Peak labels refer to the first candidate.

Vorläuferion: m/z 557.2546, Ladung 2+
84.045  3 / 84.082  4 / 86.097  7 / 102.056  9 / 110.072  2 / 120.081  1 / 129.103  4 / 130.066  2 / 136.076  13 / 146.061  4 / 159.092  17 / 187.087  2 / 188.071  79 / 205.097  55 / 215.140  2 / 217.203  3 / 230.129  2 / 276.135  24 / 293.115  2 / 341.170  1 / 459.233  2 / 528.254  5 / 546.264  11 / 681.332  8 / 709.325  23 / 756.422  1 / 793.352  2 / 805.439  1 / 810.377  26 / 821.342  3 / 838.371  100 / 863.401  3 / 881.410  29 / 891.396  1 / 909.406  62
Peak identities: imm E-H2O = 84.045, imm E = 102.056, imm Y = 136.076, imm W = 159.092, y(1)-H2O+ = 187.087, y(1)+ = 205.097, y(2)+ = 276.135, int. YE = 293.115, b(4)+ = 459.233, b(5)-H2O+ = 528.254, b(5)+ = 546.264, a(6)+ = 681.332, b(6)+ = 709.325, a(7)+ = 810.377, b(7)-NH3+ = 821.342, b(7)+ = 838.371, a(8)+ = 881.410, b(8)-H2O+ = 891.396, b(8)+ = 909.406
Best hit: RQSSSYEAW
Confidence: 0.99
Modifications: none
Explained intensity: 77%
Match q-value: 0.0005
Organism: Homo sapiens
Stretches of unproven order: R1-S4

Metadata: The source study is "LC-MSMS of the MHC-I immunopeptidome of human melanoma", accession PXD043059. Sample origin: Homo sapiens. Sample details: extract: MHC class I immunoprecipitated peptides. These are peptides measured without any protease digest. These spectra were measured on orbitrap.